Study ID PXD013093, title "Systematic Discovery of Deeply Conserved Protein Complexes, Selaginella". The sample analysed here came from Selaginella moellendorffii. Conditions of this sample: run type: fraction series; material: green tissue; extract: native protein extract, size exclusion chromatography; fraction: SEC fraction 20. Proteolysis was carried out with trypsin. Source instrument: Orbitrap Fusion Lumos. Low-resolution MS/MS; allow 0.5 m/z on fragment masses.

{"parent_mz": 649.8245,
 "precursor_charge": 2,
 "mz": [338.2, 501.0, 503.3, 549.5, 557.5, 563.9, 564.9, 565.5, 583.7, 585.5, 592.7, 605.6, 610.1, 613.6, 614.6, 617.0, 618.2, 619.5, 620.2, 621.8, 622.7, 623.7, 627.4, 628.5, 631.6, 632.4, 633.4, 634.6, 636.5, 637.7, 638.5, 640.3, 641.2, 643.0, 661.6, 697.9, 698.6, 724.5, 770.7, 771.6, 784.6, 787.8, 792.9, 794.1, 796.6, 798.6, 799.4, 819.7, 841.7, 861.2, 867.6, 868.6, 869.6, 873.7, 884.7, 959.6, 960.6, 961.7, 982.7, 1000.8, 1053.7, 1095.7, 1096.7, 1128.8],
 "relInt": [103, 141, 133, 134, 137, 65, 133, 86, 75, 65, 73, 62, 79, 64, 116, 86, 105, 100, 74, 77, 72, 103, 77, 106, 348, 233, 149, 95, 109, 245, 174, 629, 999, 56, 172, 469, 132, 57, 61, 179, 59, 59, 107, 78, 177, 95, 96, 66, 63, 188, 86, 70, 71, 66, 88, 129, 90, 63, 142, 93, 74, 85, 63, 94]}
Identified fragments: y5 at 503.3, y6 +H at 640.3, y7 +M at 771.6, y8 +L at 884.7, y10 +DE at 1128.8, y10²⁺ at 564.9, y11²⁺ +V at 614.6, b7 at 796.6, b9 +GE at 982.7, b10 +I at 1095.7, y8-NH3 at 867.6, p-H2O²⁺ at 641.2, b10 M+1 at 1096.7
Candidates, best first:
  AVDELMHGEIGK: 0.99
Modified residues: none
Formula: C55H91N15O19S
Monoisotopic mass: 1297.6336 Da
Explained intensity: 34%
Bond coverage: 8 of 11
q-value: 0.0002
Neutral mass: 1297.634 Da